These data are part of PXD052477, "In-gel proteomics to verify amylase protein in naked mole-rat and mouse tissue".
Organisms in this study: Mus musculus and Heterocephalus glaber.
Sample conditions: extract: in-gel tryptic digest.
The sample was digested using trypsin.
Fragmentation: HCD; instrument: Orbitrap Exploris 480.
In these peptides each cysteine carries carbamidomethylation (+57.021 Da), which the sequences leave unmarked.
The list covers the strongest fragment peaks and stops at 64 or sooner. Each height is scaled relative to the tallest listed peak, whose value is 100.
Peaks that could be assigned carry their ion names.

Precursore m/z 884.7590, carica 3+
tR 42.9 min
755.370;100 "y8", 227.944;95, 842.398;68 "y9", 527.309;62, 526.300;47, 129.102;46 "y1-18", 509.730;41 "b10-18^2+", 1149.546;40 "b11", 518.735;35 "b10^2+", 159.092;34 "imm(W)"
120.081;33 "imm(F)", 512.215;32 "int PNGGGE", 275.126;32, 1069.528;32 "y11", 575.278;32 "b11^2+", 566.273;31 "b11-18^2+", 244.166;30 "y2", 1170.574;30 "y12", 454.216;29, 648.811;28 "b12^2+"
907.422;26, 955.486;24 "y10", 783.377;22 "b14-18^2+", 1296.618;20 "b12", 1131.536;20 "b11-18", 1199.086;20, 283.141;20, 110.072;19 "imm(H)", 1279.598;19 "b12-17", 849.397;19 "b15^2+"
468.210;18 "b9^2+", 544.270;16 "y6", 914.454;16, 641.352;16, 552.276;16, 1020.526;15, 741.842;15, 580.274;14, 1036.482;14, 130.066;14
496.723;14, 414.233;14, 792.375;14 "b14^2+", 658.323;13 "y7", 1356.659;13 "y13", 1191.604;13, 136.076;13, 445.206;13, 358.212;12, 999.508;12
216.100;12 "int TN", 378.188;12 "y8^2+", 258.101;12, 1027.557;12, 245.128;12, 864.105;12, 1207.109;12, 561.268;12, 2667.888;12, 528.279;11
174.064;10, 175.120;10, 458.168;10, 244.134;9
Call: FN[Deamidated]GGGHINHTIFWTNLSPNGGGEPK (prob. 90%)
Elemental formula: C119H170N34O36
Calculated mass: 2651.2517 Da
Precursor mass error: +1.3 ppm
Explained intensity: 56%
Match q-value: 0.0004
Source protein: Superoxide dismutase (Sod2, G5BC70)
Location: 90-114
Taxon: Heterocephalus glaber